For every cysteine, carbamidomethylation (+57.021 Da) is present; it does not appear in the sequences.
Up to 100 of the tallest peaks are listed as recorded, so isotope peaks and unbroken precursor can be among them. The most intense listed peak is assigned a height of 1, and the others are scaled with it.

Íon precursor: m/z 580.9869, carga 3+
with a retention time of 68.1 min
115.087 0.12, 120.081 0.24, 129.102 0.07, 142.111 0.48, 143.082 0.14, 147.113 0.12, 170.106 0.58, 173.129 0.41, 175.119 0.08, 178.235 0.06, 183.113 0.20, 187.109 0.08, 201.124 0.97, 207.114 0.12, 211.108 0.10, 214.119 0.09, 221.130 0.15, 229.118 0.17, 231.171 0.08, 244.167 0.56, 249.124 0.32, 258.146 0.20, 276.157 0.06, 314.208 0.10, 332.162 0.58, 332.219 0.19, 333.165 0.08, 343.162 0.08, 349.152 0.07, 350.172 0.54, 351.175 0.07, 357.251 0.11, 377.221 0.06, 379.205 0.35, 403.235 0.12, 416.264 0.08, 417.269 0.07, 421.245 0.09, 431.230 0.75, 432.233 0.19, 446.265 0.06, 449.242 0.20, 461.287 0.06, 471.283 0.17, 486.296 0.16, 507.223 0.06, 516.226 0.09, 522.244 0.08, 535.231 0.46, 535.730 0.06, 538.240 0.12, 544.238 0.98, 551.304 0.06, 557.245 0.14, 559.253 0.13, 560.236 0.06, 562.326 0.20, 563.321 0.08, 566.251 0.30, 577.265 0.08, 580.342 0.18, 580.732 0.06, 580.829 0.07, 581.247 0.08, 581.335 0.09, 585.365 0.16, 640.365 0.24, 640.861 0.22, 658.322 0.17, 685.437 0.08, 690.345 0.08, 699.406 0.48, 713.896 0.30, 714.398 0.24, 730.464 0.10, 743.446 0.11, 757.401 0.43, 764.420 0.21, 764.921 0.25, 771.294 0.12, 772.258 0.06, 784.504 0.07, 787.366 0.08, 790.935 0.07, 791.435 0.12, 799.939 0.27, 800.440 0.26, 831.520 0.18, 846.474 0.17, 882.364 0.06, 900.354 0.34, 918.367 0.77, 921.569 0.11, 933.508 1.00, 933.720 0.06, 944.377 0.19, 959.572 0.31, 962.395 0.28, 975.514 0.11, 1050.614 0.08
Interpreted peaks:
175.119  y1
685.437  y6
784.504  y7
921.569  y8
461.287  y8++
1050.614  y9
640.365  y11++
713.896  y12++
764.420  y13++
799.939  y14++
143.082  b2
214.119  b3
790.935  y14-H2O++
577.265  b11-NH3++
115.087  a2
120.081  F immonium
640.861  y11++ M+1
714.398  y12++ M+1
764.921  y13++ M+1
791.435  y14-H2O++ M+1
800.440  y14++ M+1
ID: AAATFTQEHVNLGLIR
Estimated confidence: good
Share of listed intensity explained: 16%; Cleavages seen: 9 of 15; Protein match: Extracellular matrix organizing protein FRAS1 (Fras1, Q80T14); Protein's organism: Mus musculus; Observed mass: 1739.939 Da
Probable second peptide in the scan: EVSFNVEIPK (2+), giving y1 147.113, b2 229.118, y2 244.167, y3 357.251, y4 486.296, y5 585.365, y6 699.406, y7 846.474, y8 933.508

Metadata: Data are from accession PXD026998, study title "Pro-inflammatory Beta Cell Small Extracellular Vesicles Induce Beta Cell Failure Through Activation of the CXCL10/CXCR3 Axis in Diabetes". Derived from Mus musculus. Experimental condition: strain: MIN6; material: small extracellular vesicles from beta cells. Protein digestion was performed with trypsin. Instrument = Orbitrap Fusion Lumos; fragmentation = HCD.